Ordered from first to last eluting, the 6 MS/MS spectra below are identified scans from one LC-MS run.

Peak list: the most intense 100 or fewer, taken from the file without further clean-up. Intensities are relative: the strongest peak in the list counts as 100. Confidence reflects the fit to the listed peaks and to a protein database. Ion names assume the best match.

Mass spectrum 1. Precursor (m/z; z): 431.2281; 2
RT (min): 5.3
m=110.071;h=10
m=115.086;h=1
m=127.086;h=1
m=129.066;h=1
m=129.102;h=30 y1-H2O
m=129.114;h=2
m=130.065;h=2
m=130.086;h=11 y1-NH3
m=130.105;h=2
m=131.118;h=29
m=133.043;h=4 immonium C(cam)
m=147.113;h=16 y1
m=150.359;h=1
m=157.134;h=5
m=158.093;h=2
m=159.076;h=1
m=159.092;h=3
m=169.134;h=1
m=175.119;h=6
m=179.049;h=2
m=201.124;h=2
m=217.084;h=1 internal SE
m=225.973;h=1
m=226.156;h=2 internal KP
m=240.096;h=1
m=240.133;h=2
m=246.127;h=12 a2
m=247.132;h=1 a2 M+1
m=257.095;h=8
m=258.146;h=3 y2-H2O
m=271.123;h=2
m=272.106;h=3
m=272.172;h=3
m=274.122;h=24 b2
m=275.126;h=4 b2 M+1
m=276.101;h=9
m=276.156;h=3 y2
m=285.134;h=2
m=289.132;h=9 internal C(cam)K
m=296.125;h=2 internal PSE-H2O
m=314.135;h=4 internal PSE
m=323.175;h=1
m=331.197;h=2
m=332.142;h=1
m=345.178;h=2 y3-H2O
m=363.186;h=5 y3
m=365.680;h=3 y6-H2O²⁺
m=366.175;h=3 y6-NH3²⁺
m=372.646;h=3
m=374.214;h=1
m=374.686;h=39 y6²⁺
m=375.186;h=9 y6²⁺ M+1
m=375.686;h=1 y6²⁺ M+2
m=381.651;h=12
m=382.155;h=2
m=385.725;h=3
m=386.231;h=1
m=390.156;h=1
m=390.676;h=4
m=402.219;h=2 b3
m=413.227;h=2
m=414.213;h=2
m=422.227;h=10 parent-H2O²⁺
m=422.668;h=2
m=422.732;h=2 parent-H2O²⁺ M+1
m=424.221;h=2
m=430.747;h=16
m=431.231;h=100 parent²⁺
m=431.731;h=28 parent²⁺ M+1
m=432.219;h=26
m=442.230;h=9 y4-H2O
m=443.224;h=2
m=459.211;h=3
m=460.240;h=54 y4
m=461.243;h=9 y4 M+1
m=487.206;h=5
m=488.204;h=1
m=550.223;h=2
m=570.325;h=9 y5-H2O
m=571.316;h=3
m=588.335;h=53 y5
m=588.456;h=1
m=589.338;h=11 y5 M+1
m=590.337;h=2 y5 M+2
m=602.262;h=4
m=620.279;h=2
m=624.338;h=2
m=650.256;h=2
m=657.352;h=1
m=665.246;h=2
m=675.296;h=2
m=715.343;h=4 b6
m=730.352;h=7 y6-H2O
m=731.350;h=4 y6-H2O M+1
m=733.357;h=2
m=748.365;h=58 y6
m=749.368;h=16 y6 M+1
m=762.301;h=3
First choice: LC(cam)KPSEK [99%]
Share of listed intensity explained: 72%
Bonds covered: 6 of 6

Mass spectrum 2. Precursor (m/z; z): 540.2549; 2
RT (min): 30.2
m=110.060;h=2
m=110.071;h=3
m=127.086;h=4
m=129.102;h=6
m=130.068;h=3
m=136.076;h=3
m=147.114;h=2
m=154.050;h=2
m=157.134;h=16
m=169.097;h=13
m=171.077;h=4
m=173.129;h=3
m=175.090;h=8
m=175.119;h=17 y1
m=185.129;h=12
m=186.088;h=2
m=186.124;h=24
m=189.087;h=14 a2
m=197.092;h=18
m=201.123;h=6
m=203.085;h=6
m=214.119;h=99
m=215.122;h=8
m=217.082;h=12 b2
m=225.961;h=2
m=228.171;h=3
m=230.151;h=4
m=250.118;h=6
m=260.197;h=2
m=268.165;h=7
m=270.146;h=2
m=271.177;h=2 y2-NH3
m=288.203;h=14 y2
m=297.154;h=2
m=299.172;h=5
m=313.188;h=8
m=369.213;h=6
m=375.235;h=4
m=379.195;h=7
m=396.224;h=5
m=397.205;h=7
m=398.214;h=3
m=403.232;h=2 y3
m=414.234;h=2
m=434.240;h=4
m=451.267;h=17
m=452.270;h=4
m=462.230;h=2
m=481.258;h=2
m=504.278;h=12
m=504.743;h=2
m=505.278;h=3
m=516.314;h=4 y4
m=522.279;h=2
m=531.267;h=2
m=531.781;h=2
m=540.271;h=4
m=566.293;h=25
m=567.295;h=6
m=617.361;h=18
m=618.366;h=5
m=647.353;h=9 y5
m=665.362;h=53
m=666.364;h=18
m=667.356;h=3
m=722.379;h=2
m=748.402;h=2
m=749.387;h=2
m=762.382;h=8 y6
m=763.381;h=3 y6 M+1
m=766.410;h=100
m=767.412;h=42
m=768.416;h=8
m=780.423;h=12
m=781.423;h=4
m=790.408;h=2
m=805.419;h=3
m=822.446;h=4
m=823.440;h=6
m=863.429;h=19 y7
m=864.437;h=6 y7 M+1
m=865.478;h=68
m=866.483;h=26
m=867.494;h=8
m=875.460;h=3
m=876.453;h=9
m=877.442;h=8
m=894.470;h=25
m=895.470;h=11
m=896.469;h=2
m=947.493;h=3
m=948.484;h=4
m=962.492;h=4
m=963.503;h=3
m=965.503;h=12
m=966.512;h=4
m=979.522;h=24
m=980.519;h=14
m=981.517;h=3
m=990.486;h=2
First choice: SETDMLDIR [90%]
Share of listed intensity explained: 11%
Bonds covered: 7 of 8
Probably mixed in: LANYLETVR/2 at m/z 539.80, with 185.13 -> b2; 299.17 -> b3; 375.24 -> y3; 504.28 -> y4; 617.36 -> y5; 780.42 -> y6; 894.47 -> y7; 965.50 -> y8

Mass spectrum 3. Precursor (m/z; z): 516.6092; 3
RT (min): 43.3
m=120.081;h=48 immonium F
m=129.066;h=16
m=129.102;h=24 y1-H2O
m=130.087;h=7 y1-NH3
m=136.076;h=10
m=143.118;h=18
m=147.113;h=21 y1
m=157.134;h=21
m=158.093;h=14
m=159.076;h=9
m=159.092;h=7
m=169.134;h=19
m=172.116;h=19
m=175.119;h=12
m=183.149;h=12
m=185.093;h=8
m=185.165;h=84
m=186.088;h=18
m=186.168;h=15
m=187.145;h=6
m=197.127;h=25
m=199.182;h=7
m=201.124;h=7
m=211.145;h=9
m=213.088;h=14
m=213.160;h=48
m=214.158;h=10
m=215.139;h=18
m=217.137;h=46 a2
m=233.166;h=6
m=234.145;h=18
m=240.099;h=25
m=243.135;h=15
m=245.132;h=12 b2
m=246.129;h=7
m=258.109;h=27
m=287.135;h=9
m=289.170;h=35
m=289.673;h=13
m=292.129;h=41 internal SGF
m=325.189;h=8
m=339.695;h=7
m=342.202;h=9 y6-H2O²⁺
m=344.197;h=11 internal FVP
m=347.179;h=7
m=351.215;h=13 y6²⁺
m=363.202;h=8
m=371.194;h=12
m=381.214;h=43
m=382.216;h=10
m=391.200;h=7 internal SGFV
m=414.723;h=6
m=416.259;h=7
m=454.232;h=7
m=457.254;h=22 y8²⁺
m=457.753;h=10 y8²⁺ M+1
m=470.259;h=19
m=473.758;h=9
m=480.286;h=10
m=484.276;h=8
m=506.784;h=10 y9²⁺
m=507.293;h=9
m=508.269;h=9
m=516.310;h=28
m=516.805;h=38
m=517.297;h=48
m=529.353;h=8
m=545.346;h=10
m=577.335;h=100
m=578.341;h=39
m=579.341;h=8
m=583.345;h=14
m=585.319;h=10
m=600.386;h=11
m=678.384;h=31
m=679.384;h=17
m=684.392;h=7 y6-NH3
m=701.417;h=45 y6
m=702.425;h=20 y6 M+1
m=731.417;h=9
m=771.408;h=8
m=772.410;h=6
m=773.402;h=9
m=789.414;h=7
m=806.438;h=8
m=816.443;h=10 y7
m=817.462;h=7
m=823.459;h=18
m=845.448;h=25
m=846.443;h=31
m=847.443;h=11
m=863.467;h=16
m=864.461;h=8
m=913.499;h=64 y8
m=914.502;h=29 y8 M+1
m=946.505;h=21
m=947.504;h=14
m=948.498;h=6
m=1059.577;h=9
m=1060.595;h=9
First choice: MLSGFVPDPESLKK [90%]
Share of listed intensity explained: 25%
Bonds covered: 6 of 13

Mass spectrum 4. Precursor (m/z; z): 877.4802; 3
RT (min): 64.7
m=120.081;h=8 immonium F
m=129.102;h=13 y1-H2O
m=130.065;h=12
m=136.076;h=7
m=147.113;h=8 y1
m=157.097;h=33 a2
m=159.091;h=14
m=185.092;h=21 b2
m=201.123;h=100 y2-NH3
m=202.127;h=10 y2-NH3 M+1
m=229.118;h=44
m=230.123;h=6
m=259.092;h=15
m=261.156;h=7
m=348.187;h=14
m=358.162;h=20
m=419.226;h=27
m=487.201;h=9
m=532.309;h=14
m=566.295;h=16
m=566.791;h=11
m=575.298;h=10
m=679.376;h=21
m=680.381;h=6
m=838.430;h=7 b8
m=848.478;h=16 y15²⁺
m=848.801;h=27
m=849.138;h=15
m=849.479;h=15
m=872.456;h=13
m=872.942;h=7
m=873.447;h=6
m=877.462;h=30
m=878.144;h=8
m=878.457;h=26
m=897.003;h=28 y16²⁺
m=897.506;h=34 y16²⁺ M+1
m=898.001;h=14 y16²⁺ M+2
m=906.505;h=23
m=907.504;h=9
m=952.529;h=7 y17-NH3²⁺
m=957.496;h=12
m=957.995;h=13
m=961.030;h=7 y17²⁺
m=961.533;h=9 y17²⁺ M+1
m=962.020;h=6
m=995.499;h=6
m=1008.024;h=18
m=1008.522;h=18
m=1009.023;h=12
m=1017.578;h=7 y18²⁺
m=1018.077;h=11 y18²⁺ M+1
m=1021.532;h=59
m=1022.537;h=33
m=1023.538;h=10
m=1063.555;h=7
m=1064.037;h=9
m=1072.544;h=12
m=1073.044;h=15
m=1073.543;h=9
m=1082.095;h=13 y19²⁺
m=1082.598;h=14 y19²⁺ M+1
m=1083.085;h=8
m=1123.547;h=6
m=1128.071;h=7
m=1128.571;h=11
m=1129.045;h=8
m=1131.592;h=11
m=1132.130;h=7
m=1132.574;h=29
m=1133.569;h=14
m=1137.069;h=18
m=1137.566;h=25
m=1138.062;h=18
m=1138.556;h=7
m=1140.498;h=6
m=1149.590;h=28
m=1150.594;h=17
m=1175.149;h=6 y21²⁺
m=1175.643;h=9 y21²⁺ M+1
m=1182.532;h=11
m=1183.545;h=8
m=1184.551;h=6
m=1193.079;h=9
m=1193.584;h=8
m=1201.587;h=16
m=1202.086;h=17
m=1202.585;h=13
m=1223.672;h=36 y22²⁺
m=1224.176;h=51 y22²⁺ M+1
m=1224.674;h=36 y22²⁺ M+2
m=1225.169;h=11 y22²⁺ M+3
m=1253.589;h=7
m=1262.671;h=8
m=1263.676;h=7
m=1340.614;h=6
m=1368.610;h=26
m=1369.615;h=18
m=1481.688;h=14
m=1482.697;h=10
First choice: SPPSVEIQPPFLRPPLSEAQLEAK [90%]
Share of listed intensity explained: 32%
Bonds covered: 8 of 23

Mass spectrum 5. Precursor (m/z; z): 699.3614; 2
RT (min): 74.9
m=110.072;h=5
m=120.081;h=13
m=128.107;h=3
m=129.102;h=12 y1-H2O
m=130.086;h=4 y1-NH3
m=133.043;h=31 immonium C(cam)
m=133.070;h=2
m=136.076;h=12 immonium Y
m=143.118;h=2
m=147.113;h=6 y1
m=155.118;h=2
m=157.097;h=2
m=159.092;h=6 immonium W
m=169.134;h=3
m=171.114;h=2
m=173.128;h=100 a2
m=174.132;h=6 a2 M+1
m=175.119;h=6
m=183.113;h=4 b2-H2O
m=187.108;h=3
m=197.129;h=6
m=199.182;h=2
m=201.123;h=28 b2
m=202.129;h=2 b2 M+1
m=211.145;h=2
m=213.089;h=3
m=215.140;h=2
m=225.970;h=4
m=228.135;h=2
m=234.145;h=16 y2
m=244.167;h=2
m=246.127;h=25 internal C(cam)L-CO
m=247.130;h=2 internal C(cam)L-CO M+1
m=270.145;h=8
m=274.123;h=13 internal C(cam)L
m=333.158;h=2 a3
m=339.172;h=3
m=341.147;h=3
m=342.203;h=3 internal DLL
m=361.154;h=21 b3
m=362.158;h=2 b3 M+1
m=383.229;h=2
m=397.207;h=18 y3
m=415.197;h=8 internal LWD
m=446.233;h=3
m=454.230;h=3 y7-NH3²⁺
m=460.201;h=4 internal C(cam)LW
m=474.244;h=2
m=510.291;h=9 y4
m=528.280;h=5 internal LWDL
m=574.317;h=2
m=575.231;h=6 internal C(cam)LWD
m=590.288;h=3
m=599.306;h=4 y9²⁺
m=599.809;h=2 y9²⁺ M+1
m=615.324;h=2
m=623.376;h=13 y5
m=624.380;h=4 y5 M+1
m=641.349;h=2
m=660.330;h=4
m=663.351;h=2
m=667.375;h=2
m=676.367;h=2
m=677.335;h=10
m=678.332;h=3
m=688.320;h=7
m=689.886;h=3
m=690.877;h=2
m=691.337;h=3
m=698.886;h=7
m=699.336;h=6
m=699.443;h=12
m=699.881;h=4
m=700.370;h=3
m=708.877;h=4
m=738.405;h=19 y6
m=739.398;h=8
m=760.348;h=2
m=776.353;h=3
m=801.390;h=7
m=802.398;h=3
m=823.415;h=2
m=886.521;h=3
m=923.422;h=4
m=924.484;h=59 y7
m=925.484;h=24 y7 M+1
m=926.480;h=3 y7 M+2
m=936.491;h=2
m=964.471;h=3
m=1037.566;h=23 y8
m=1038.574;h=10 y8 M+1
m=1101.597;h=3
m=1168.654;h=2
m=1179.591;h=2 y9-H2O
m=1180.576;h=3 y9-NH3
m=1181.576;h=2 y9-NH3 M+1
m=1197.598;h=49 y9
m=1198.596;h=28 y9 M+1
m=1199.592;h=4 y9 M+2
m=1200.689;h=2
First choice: TVC(cam)LWDLLYSK [99%]
Share of listed intensity explained: 74%
Bonds covered: 9 of 10

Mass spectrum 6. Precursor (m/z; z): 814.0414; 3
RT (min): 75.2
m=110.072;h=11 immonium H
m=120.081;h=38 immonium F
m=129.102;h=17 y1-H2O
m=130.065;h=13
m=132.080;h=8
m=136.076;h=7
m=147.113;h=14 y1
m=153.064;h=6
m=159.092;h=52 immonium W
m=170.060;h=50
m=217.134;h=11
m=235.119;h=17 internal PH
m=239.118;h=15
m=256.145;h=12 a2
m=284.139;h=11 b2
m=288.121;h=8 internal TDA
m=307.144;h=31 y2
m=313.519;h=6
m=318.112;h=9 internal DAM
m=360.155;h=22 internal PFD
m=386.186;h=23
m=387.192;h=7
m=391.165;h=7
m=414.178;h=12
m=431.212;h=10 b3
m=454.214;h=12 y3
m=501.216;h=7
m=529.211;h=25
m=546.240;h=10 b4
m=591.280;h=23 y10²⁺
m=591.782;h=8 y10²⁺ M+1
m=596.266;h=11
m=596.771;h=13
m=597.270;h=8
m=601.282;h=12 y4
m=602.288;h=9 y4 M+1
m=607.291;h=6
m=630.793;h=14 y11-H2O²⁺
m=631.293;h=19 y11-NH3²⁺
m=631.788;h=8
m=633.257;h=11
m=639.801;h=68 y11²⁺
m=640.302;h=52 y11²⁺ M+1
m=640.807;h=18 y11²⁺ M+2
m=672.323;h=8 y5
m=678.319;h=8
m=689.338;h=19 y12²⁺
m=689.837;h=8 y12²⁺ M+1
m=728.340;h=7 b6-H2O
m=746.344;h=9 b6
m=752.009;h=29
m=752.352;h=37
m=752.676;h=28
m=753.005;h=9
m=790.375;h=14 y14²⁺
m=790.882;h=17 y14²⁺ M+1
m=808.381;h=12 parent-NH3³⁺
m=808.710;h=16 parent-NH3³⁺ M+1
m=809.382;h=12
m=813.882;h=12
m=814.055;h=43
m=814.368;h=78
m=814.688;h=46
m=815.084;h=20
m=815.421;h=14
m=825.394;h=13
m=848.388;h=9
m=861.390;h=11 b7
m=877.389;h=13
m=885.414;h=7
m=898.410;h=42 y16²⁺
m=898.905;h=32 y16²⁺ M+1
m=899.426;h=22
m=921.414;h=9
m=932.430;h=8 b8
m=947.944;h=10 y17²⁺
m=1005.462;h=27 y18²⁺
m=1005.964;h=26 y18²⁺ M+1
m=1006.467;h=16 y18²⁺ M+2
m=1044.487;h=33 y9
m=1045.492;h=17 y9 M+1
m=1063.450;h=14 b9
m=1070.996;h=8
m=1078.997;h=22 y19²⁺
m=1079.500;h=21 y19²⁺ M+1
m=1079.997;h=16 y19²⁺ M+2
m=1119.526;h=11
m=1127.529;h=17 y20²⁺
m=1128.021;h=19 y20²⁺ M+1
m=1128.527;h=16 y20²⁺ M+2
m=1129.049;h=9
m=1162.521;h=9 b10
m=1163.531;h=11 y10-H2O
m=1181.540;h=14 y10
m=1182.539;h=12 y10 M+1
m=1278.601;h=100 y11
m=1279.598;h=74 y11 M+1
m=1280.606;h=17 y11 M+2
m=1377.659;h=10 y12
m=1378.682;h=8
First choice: WPFDVTDAMVPHGESVAFFC(cam)K [99%]
Share of listed intensity explained: 63%
Bonds covered: 17 of 20

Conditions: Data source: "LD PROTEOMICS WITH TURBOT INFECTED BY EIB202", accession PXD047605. The origin of the sample is Scophthalmus maximus. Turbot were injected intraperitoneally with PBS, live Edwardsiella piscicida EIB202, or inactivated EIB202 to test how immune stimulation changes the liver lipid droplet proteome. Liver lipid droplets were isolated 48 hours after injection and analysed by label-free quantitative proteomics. Conditions of this sample: material: liver lipid droplets; time: 48 hours post-injection; treatment: PBS injection (control). Proteolysis: trypsin. Fragment spectra were generated by HCD and measured on Q Exactive HF.